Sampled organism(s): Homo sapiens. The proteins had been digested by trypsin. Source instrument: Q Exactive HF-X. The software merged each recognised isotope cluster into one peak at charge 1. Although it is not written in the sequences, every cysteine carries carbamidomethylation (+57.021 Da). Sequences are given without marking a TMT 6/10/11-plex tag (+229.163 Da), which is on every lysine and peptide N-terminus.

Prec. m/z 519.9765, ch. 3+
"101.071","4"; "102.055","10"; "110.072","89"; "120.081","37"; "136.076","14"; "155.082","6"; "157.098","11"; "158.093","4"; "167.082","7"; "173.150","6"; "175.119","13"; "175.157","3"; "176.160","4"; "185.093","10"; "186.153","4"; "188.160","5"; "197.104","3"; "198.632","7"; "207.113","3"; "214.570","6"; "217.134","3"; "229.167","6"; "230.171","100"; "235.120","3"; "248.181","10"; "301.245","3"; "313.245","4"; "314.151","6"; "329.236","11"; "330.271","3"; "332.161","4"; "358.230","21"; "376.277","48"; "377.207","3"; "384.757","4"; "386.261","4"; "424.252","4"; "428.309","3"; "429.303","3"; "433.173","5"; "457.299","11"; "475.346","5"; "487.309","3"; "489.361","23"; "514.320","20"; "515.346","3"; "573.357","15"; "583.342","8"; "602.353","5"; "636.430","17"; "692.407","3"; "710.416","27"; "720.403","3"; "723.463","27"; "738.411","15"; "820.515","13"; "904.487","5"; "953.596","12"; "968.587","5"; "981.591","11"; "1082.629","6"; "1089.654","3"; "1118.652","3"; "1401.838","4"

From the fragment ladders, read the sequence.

For the precursor at m/z 519.9765 in charge state 3+, the neutral mass is 1556.908 Da.

From a start of water plus a proton (19.018), the y ions read from the C-terminal end:
y1 376.277: +357.259 = K(+229.16)
y2 489.361: +113.084 = L/I
y3 636.430: +147.069 = F
y4 723.463: +87.033 = S
y5 820.515: +97.052 = P
Delta mass, final y ion to intact peptide (MH+): 737.40 = an open gap

Starting from a proton (1.007), the b series reads from the N-terminus:
b1 358.230: +357.223 = Q with the terminal +229.16
b2 457.299: +99.069 = V
b3 514.320: +57.021 = G
b5 738.411: +224.091 = perhaps H + S (order unknown)

Sequence with mass gaps: QVG<224.091>PSFLK. Mass does not tell L from I, so L stands for either.

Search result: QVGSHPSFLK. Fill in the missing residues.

The gap of 224.091 is SH, calculated 224.091.
The peptide's calculated mass is 1556.908 Da.

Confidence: very strong, 99%
Fragment matches: Q immonium (101.071) | H immonium (110.072) | F immonium (120.081) | internal VG (157.098) | internal PS-H2O (167.082) | internal PS (185.093) | tag ion (230.171) | internal HP (235.120) | internal PSF-H2O (314.151) | internal PSF (332.161) | b1 (358.230) | y1 (376.277) | a2 (429.303) | b2 (457.299) | y2 (489.361) | b3 (514.320) | b4-H2O (583.342) | y3 (636.430) | a5 (710.416) | b5-H2O (720.403) | y4 (723.463) | b5 (738.411) | y5 (820.515) | b7-H2O (904.487)